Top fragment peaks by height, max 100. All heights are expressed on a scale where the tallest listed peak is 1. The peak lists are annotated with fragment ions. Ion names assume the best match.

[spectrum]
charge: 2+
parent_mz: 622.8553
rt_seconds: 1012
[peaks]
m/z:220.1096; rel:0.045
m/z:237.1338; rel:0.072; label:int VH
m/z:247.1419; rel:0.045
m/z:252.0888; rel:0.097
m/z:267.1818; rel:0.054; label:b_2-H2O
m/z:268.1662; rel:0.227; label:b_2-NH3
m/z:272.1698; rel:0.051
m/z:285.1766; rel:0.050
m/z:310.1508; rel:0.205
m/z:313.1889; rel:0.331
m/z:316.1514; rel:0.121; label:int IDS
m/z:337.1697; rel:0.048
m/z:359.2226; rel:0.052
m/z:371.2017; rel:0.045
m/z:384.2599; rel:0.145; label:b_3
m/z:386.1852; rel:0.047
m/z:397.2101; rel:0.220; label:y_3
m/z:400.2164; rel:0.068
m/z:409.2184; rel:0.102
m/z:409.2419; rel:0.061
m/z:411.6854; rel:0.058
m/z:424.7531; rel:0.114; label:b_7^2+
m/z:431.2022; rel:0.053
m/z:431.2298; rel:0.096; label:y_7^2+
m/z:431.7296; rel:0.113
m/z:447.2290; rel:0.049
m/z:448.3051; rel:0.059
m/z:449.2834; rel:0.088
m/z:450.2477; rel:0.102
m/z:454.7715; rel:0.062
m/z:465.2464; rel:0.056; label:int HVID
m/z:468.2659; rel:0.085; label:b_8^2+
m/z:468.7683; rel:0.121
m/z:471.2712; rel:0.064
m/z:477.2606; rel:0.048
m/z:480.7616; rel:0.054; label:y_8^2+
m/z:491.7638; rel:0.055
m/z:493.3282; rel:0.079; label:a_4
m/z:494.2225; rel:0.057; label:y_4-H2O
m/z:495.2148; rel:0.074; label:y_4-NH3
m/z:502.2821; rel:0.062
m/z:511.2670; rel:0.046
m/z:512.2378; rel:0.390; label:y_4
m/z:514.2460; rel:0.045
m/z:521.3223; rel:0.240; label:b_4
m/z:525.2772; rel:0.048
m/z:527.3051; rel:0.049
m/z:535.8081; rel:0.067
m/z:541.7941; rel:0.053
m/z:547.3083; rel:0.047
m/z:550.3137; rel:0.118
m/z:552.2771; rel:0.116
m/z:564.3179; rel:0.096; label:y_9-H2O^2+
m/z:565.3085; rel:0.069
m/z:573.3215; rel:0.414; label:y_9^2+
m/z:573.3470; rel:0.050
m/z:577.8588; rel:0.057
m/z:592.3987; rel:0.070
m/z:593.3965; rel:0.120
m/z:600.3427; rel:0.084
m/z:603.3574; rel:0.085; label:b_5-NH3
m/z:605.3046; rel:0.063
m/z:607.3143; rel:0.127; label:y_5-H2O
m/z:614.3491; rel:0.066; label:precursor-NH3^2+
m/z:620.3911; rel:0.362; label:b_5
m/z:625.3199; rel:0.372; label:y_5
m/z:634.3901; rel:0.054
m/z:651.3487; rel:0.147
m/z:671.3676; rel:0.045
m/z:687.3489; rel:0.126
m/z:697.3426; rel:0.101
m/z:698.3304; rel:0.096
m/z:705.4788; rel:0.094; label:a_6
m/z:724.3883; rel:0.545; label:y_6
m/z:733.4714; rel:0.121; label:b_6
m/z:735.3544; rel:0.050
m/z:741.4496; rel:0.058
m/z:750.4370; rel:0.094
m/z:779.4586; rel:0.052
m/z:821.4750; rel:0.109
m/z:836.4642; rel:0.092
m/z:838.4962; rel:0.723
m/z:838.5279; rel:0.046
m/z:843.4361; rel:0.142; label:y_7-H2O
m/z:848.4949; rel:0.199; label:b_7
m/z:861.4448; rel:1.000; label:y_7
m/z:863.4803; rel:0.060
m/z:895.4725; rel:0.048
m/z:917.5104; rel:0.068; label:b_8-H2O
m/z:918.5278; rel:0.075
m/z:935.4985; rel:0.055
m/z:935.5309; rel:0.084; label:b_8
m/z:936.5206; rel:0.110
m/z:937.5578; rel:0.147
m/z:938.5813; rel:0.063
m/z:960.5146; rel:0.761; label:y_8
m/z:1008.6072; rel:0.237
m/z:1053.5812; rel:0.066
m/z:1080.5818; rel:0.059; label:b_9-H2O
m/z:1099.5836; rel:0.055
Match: VK[Carbamidomethyl]VHVIDSYK
Confidence: 0.75

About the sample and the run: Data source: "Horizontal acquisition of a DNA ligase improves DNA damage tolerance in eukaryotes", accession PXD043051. Species sampled: Adineta vaga. The sample: material: whole animal soluble protein extract. Protease: trypsin. Instrument: timsTOF Pro.